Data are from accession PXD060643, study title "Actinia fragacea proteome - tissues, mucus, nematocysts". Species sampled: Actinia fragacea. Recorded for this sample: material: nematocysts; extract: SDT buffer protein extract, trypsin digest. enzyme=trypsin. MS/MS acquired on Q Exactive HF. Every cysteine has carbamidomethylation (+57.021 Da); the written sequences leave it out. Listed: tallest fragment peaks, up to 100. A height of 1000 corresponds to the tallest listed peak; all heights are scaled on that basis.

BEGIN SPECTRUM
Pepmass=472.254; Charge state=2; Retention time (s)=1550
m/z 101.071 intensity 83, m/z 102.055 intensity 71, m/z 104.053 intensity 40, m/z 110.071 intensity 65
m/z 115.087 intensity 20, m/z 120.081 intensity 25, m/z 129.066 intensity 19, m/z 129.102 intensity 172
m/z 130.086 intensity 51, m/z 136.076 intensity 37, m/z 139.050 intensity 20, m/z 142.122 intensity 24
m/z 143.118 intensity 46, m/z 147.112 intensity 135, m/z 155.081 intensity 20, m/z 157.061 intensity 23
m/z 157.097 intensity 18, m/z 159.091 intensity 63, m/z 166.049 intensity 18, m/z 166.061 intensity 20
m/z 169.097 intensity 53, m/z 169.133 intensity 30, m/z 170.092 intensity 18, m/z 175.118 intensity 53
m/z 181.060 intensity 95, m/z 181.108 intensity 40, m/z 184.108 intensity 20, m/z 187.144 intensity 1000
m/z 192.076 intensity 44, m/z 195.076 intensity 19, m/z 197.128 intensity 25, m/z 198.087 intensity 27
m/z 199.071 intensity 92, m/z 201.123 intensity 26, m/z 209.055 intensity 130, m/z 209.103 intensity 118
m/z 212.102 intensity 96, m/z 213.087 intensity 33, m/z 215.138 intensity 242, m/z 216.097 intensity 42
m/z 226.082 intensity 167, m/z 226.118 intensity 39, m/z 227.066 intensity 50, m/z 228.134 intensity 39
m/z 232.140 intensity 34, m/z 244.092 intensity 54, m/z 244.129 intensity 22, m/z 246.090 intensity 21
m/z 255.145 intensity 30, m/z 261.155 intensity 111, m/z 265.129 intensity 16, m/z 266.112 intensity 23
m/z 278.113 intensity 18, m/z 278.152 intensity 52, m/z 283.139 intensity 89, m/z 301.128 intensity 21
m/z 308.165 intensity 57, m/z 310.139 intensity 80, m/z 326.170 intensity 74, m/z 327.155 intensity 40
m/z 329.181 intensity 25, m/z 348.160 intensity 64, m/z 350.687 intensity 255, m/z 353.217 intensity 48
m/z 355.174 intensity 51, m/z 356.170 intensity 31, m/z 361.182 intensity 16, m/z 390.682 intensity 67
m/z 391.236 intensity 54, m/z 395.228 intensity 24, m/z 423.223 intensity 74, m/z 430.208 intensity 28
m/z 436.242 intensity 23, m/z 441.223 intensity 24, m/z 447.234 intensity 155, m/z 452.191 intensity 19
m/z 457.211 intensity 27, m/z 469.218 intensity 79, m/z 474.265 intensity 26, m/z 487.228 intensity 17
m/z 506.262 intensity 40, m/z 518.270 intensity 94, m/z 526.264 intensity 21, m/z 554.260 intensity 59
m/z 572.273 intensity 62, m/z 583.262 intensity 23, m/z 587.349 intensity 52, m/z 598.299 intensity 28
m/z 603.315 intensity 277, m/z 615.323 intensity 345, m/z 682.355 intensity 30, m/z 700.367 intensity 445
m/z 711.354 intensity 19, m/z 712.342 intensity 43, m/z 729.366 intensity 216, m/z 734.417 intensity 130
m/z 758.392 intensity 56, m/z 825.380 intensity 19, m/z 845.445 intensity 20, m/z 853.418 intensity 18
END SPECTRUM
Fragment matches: 129.102 -> y1-H2O+, 130.086 -> y1-NH3+, 147.112 -> y1+, 159.091 -> imm W, 187.144 -> a2+, 197.128 -> b2-H2O+, 215.138 -> b2+, 244.129 -> y2-NH3+, 261.155 -> y2+, 283.139 -> internal NPA, 308.165 -> y5++, 329.181 -> b3+, 355.174 -> internal PAW, 430.208 -> y3-NH3+, 447.234 -> y3+, 469.218 -> internal NPAW, 518.270 -> y4+, 598.299 -> y5-NH3+, 615.323 -> y5+, 712.342 -> y6-NH3+, 729.366 -> y6+
Proposed peptide: TLNPAWNK, 99%
Mods: none
Calculated monoisotopic mass: 942.4923 Da
Intensity explained: 41%
Backbone bonds with an ion: 6 of 7
From protein: Multiple C2 and transmembrane domain-containing protein 1-like isoform X1 (LOC116295532, A0A6P8HV89)
Residues: 452-459
Order not fixed by the main ion series: T1-L2